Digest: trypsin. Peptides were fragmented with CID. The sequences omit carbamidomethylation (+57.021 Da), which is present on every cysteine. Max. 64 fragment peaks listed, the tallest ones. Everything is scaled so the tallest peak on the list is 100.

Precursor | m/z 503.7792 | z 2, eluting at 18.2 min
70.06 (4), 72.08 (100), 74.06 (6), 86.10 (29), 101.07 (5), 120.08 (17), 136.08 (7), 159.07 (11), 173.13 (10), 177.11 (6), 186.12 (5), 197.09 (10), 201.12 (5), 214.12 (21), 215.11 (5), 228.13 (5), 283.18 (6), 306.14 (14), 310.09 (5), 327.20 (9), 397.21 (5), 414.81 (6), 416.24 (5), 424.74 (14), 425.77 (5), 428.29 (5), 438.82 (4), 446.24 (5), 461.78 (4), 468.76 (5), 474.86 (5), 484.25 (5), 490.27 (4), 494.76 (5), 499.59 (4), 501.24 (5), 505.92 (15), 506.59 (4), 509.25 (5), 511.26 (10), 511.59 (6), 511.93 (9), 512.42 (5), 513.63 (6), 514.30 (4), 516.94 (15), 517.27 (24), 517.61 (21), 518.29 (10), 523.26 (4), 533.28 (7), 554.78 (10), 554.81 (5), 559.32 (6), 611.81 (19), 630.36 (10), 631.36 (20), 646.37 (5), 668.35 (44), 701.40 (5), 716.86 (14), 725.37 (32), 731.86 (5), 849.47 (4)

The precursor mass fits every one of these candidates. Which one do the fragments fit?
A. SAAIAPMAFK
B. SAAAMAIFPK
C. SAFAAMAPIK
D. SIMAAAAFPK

Best fit: C

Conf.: 0.90
Identified fragments: imm. L/I at 86.10; imm. F at 120.08; b3 at 306.14; y8++ at 424.74; b2 at 159.07; y6 at 630.36; y5 at 559.32; p-H2O++ at 494.76; y7 at 701.40; y4 at 428.29; imm. P at 70.06